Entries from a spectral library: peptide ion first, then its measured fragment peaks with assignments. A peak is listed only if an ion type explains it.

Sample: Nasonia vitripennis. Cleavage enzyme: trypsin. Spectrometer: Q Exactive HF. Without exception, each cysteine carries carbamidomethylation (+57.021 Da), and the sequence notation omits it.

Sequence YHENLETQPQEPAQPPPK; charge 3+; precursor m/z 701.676
147.112 6 y_1
169.097 6 int. PA
198.123 8 int. QP-CO
226.118 39 int. QP
230.113 10 int. TQ
244.165 8 y_2
258.108 7 int. QE
297.155 10 int. PAQ
301.128 16 b_2
341.217 18 y_3
355.160 41 int. PQE
367.712 11 y_7 2+
420.259 6 y_4-H2O
430.169 10 b_3
435.192 6 b_7-H2O 2+
438.270 100 y_4
444.200 6 b_7 2+
499.217 5 b_8-H2O 2+
536.277 9 y_10-NH3 2+
544.214 10 b_4
544.789 39 y_10 2+
629.302 7 a_5
637.364 5 y_6
651.308 15 int. PQEPAQ
657.297 28 b_5
734.418 92 y_7
758.346 5 a_6
786.339 39 b_6
845.450 9 y_8-H2O
863.462 33 y_8
869.378 18 b_7-H2O
870.368 8 b_7-NH3
887.388 13 b_7
974.491 6 y_9-NH3
987.453 5 a_8
991.520 7 y_9
997.437 18 b_8-H2O
998.425 15 b_8-NH3
1015.445 45 b_8
1088.569 47 y_10
Confidence: 99%